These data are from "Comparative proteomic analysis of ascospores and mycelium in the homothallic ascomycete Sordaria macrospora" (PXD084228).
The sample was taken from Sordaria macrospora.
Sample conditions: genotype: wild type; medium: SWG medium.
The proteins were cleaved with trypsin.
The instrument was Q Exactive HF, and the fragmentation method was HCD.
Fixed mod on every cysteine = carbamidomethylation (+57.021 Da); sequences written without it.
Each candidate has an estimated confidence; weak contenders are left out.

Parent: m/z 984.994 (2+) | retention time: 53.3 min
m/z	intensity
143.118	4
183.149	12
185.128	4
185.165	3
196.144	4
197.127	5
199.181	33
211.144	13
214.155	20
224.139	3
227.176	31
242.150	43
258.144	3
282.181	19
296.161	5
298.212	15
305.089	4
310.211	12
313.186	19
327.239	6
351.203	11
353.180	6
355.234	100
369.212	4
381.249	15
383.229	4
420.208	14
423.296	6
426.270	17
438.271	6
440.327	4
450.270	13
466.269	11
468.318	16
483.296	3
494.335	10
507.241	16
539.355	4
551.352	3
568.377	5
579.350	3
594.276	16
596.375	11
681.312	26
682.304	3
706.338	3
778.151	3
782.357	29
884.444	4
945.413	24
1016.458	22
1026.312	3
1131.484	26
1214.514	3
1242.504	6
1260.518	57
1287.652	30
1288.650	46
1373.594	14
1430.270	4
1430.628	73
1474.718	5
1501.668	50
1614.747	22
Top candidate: LLQLAGIEDAYTSSSGST(+27.99)K
How sure: 50%
Runners-up: LLQLAGIEDAYTSSSGS(+27.99)TK [35%]
These differ only in where the modification sits.
Protein: Small ribosomal subunit protein uS5 (SMACR_07419, A0A8S8ZMB3)
Location: 197-215
Neutral mass: 1967.973 Da
Labelled peaks for the leading candidate: int. LA at 185.128 | a2 at 199.181 | int. LQ-CO at 214.155 | b2 at 227.176 | int. LQ at 242.150 | y2-H2O at 258.144 | int. QLA at 313.186 | a3 at 327.239 | b3 at 355.234 | y4 at 420.208 | int. LQLA at 426.270 | b4 at 468.318 | y5 at 507.241 | b5 at 539.355 | b6-NH3 at 579.350 | y6 at 594.276 | b6 at 596.375 | y7 at 681.312 | y8 at 782.357 | y9 at 945.413 | y10 at 1016.458 | y11 at 1131.484 | y12-H2O at 1242.504 | y12 at 1260.518 | y13 at 1373.594 | y14 at 1430.628 | y15 at 1501.668 | y16 at 1614.747